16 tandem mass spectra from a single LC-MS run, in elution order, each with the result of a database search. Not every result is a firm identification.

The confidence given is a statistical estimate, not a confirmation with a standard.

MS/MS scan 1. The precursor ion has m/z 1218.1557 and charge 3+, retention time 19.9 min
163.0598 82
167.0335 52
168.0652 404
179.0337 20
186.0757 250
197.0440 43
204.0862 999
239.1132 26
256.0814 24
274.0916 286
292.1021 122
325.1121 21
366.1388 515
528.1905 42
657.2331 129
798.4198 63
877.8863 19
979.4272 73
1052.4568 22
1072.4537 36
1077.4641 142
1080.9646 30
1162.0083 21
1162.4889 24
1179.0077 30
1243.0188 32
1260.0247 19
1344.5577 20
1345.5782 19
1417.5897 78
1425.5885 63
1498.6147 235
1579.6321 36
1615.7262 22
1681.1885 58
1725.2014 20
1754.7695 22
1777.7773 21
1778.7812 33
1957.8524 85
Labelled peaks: nothing assigned
Best match: none found

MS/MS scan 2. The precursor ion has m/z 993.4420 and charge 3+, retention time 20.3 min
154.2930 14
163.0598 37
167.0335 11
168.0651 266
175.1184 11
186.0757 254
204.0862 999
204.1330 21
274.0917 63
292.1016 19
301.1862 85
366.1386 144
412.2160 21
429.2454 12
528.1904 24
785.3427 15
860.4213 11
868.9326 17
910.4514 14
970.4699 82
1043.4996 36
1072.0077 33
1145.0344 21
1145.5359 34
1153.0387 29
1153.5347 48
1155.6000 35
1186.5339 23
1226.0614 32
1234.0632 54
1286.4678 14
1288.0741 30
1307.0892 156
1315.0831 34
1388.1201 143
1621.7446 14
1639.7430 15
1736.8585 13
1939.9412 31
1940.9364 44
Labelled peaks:
204.1330: y2 +GK
301.1862: y3 +P
429.2454: y4 +Q
1155.6000: y11
412.2160: y4-NH3
168.0651: HexNAc-2H2O
186.0757: HexNAc-H2O
204.0862: HexNAc
366.1386: HexHexNAc
528.1904: Hex2HexNAc
868.9326: Y0++
970.4699: Y1++
1043.4996: Y1+Fuc++
1072.0077: Y2++
1145.0344: Y2+Fuc++
1153.0387: Y3++
1234.0632: Y4++
1315.0831: Y5++
1736.8585: Y0
1939.9412: Y1
1145.5359: Y2+Fuc++ isotope
1153.5347: Y3++ isotope
1940.9364: Y1 isotope
Best match: TANHSAPSLENSVQPGK carrying about 1241 Da of N-glycan of unsettled composition
Confidence: 0.90

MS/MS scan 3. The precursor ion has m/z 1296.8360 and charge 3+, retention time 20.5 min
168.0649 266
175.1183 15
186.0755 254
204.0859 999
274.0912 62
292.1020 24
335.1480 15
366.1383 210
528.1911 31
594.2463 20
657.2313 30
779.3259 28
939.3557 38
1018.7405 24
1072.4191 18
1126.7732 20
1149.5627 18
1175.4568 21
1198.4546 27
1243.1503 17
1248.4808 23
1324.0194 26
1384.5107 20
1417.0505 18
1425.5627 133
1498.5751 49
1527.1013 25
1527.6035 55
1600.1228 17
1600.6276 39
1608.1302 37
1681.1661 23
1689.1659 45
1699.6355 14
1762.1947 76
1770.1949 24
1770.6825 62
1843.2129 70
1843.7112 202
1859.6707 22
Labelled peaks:
175.1183: y1 +R
335.1480: y2 +C(+57.02)
594.2463: y4 +C(+57.02)V
779.3259: y6 +GQ
939.3557: y7 +C(+57.02)
1198.4546: y9 +C(+57.02)V
1384.5107: y11 +GE
1699.6355: y14 +SNN
1859.6707: y15 +C(+57.02)
168.0649: HexNAc-2H2O
186.0755: HexNAc-H2O
204.0859: HexNAc
366.1383: HexHexNAc
528.1911: Hex2HexNAc
1072.4191: Y3+++
1324.0194: Y0++
1425.5627: Y1++
1527.1013: Y2++
1600.1228: Y2+Fuc++
1608.1302: Y3++
1527.6035: Y2++ isotope
1600.6276: Y2+Fuc++ isotope
Best match: KENSSEIC(+57.02)SNNGEC(+57.02)VC(+57.02)GQC(+57.02)VC(+57.02)R with an N-glycan of about 1241 Da, composition not settled
Confidence: 0.90

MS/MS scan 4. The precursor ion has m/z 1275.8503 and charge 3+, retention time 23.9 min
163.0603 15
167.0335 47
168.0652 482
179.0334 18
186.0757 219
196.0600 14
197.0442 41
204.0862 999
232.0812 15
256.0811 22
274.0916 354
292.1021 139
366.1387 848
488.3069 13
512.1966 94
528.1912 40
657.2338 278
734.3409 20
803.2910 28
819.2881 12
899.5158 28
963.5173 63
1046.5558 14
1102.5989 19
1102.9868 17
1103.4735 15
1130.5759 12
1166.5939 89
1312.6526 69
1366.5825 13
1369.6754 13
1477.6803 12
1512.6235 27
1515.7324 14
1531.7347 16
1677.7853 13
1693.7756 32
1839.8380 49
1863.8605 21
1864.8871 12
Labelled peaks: nothing assigned
Best match: no reliable match

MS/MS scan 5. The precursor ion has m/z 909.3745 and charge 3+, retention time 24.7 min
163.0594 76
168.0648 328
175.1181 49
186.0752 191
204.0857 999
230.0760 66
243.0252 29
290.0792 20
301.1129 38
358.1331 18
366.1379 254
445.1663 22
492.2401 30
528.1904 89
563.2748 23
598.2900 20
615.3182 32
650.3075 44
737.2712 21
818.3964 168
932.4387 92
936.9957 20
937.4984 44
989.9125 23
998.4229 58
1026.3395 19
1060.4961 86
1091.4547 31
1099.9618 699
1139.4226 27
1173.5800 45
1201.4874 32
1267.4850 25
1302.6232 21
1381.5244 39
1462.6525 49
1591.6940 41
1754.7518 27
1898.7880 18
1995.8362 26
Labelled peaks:
175.1181: y1 +R
615.3182: y6
230.0760: b2 +ND
301.1129: b3 +A
358.1331: b4 +G
445.1663: b5 +S
737.2712: b7 +YE
1026.3395: b9 +C(+57.02)E
1139.4226: b10 +I
1267.4850: b11 +Q
1381.5244: b12 +N
598.2900: y6-NH3
168.0648: HexNAc-2H2O
186.0752: HexNAc-H2O
204.0857: HexNAc
366.1379: HexHexNAc
528.1904: Hex2HexNAc
998.4229: Y0++
1099.9618: Y1++
1995.8362: Y0
290.0792: int(EC(+57.02))
Best match: NDAGSYEC(+57.02)EIQNPASAN(+730.26)R
Confidence: 0.90

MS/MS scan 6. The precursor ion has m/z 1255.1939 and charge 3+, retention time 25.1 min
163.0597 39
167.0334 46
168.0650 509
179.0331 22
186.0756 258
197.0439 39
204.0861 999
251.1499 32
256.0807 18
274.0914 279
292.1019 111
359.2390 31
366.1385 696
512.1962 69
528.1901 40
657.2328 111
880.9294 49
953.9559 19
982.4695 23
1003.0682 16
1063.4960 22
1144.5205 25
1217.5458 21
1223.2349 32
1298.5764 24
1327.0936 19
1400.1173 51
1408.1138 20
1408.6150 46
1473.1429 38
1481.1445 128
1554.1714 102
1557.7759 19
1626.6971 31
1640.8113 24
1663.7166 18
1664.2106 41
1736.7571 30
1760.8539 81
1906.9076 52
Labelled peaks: nothing assigned
Best match: no reliable match

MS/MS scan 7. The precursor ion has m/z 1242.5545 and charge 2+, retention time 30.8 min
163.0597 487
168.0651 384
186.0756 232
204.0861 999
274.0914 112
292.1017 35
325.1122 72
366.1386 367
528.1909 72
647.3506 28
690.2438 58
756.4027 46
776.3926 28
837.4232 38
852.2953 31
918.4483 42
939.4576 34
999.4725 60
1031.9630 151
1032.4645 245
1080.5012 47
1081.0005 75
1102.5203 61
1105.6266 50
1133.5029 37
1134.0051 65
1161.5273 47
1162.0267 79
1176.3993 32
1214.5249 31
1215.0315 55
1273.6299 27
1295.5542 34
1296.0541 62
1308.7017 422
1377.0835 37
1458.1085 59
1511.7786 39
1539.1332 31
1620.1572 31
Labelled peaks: nothing assigned
Best match: no peptide assigned

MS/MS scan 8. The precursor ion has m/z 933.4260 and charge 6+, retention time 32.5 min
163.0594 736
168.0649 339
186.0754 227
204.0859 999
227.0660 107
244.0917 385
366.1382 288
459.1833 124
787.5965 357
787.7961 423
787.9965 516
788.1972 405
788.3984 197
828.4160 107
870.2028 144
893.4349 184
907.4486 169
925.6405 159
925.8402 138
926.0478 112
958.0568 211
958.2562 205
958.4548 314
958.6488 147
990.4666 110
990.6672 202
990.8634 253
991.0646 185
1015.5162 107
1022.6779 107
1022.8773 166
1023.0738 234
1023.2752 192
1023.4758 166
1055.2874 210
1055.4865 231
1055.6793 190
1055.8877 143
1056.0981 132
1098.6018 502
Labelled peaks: nothing assigned
Best match: unidentified

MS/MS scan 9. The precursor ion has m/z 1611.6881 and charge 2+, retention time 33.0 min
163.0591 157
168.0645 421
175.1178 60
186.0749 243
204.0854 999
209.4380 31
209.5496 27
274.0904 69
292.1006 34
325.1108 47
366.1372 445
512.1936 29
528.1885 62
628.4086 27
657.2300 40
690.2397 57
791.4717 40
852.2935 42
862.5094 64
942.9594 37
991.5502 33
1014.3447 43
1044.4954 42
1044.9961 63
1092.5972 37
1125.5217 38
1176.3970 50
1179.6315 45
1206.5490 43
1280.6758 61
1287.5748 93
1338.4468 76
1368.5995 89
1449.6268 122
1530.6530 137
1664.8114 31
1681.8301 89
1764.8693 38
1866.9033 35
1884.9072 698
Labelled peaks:
175.1178: y1 +R
628.4086: y5
791.4717: y6 +Y
862.5094: y7 +A
991.5502: y8 +E
1092.5972: y9 +T
1179.6315: y10 +S
1280.6758: y11 +T
168.0645: HexNAc-2H2O
186.0749: HexNAc-H2O
204.0854: HexNAc
366.1372: HexHexNAc
528.1885: Hex2HexNAc
942.9594: Y1++
1044.4954: Y2++
1125.5217: Y3++
1206.5490: Y4++
1287.5748: Y5++
1681.8301: Y0
1884.9072: Y1
1044.9961: Y2++ isotope
Best match: TANDTSTEAYNLLLR with an N-glycan of about 1541 Da, composition not settled
Confidence: 0.90

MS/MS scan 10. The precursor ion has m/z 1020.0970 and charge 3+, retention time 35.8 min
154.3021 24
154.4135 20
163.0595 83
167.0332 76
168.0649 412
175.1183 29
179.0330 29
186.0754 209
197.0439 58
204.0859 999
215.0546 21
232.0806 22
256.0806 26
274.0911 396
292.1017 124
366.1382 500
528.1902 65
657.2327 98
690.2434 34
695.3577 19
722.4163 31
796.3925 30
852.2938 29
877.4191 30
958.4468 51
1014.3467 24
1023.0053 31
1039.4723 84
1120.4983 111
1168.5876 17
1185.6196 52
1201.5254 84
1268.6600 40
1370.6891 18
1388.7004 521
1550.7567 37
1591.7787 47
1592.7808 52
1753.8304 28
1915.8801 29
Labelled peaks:
175.1183: y1 +R
722.4163: y6
168.0649: HexNAc-2H2O
186.0754: HexNAc-H2O
204.0859: HexNAc
274.0911: NeuAc-H2O
292.1017: NeuAc
366.1382: HexHexNAc
528.1902: Hex2HexNAc
657.2327: HexHexNAcNeuAc
796.3925: Y2++
877.4191: Y3++
958.4468: Y4++
1039.4723: Y5++
1185.6196: Y0
1388.7004: Y1
1591.7787: Y2
1753.8304: Y3
1915.8801: Y4
1592.7808: Y2 isotope
Best match: SYN(+1872.65)VTSVLFR
Confidence: 0.90

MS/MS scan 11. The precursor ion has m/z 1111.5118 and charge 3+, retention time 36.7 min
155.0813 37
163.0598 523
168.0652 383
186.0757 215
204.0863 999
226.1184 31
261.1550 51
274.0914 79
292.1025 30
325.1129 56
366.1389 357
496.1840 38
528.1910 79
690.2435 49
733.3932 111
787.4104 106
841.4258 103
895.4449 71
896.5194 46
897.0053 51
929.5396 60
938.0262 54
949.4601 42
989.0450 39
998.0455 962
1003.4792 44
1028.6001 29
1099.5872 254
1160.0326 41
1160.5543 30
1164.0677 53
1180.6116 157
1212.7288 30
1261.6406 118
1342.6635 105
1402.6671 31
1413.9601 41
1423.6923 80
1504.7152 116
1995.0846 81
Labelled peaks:
261.1550: y2 +NK
929.5396: y8
1028.6001: y9 +V
1212.7288: y11 +AL
168.0652: HexNAc-2H2O
186.0757: HexNAc-H2O
204.0863: HexNAc
366.1389: HexHexNAc
528.1910: Hex2HexNAc
733.3932: Y2+++
787.4104: Y3+++
841.4258: Y4+++
895.4449: Y5+++
896.5194: Y0++
998.0455: Y1++
1099.5872: Y2++
1180.6116: Y3++
1261.6406: Y4++
1342.6635: Y5++
1995.0846: Y1
Best match: INNTHALVSLLQNLNK plus an N-glycan near 1541 Da; its composition is open
Confidence: 0.90

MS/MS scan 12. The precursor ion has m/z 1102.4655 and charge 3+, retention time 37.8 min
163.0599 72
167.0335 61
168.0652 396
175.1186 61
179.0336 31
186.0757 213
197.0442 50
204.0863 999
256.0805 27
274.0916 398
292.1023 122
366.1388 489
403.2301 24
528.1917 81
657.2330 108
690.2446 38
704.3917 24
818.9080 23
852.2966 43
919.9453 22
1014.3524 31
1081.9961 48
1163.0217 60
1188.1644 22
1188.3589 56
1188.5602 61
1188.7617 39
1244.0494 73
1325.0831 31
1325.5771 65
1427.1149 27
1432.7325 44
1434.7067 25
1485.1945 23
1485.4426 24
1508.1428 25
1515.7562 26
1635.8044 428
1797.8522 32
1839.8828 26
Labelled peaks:
175.1186: y1 +R
403.2301: y3 +LD
704.3917: y6 +TSI
168.0652: HexNAc-2H2O
186.0757: HexNAc-H2O
204.0863: HexNAc
274.0916: NeuAc-H2O
292.1023: NeuAc
366.1388: HexHexNAc
528.1917: Hex2HexNAc
657.2330: HexHexNAcNeuAc
919.9453: Y2++
1081.9961: Y4++
1163.0217: Y5++
1432.7325: Y0
1635.8044: Y1
Best match: DTGELN(+1872.65)VTSILDR
Confidence: 0.90

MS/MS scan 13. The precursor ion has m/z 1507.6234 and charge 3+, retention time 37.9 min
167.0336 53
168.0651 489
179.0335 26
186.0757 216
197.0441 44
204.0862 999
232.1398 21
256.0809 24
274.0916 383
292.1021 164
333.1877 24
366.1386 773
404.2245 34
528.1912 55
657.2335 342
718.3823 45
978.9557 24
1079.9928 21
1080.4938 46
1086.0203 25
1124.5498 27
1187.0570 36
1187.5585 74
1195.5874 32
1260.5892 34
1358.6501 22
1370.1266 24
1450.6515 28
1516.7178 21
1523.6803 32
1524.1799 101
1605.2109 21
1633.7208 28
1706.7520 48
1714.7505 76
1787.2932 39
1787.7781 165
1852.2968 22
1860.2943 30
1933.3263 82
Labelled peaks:
232.1398: y2 +GR
333.1877: y3 +T
404.2245: y4 +A
718.3823: y7 +SNL
1124.5498: y10 +C(+57.02)FV
1195.5874: y11 +A
1358.6501: y12 +Y
1516.7178: y14 +GT
168.0651: HexNAc-2H2O
186.0757: HexNAc-H2O
204.0862: HexNAc
274.0916: NeuAc-H2O
292.1021: NeuAc
366.1386: HexHexNAc
528.1912: Hex2HexNAc
657.2335: HexHexNAcNeuAc
1187.0570: Y1++
1450.6515: Y4++
1187.5585: Y1++ isotope
Best match: ITPNNN(+2350.83)GTYAC(+57.02)FVSNLATGR
Confidence: 0.90

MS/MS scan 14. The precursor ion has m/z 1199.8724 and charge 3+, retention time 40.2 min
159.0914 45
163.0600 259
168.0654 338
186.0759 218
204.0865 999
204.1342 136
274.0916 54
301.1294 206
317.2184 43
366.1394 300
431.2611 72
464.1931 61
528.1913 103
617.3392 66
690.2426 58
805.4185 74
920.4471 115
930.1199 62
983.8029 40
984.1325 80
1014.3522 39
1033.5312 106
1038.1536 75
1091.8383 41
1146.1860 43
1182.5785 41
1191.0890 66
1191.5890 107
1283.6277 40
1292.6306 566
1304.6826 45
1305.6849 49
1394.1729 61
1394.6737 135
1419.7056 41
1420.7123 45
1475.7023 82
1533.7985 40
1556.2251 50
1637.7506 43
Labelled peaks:
204.1342: y2 +GK
317.2184: y3 +L
431.2611: y4 +N
617.3392: y5 +W
805.4185: y7 +ST
920.4471: y8 +D
1033.5312: y9 +L
1304.6826: y12 +GTL
1419.7056: y13 +D
301.1294: b2 +YH
464.1931: b3 +Y
168.0654: HexNAc-2H2O
186.0759: HexNAc-H2O
204.0865: HexNAc
366.1394: HexHexNAc
528.1913: Hex2HexNAc
983.8029: Y3+++
1091.8383: Y5+++
1191.0890: Y0++
1292.6306: Y1++
1394.1729: Y2++
1556.2251: Y4++
159.0914: immonium W
984.1325: Y3+++ isotope
1191.5890: Y0++ isotope
1305.6849: y12 isotope
1394.6737: Y2++ isotope
1420.7123: y13 isotope
Best match: YHYNASLLDGTLLDSTWNLGK, glycosylated (about 1216 Da of glycan, composition uncertain)
Confidence: 0.90

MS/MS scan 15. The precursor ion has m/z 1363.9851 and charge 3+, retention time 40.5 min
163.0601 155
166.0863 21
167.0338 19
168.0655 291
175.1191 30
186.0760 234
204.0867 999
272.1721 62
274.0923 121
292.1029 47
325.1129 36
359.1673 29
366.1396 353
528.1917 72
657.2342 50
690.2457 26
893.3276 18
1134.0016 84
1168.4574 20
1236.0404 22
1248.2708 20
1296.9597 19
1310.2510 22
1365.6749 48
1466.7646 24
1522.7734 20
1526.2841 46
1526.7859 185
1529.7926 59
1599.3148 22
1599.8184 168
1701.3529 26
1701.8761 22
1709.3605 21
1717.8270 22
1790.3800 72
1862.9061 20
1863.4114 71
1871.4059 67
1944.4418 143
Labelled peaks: nothing assigned
Best match: unidentified

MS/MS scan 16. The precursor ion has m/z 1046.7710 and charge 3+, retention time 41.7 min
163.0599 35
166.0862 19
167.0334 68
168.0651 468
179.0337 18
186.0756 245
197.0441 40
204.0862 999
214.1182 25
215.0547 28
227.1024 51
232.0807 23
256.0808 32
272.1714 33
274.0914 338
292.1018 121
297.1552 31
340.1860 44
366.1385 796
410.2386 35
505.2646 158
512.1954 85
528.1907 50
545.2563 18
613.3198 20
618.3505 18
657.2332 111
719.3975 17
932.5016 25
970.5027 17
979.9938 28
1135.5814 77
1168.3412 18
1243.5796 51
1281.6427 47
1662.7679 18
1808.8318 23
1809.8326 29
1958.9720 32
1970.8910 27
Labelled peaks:
166.0862: y1 +F
505.2646: y4 +PEI
618.3505: y5 +L
719.3975: y6 +T
214.1182: b2 +NV
297.1552: b3-H2O
410.2386: b4-H2O
168.0651: HexNAc-2H2O
186.0756: HexNAc-H2O
204.0862: HexNAc
274.0914: NeuAc-H2O
292.1018: NeuAc
366.1385: HexHexNAc
512.1954: HexHexNAcFuc
528.1907: Hex2HexNAc
657.2332: HexHexNAcNeuAc
932.5016: Y0
1135.5814: Y1
1281.6427: Y1+Fuc
1662.7679: Y4
227.1024: int(PE)
340.1860: int(LPE)
Best match: NVTLPEIF plus an N-glycan near 2206 Da; its composition is open
Confidence: 0.90

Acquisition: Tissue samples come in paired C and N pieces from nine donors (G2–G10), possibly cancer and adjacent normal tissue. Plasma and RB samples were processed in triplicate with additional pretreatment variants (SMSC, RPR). The protease here was trypsin. Ion dissociation was performed by HCD.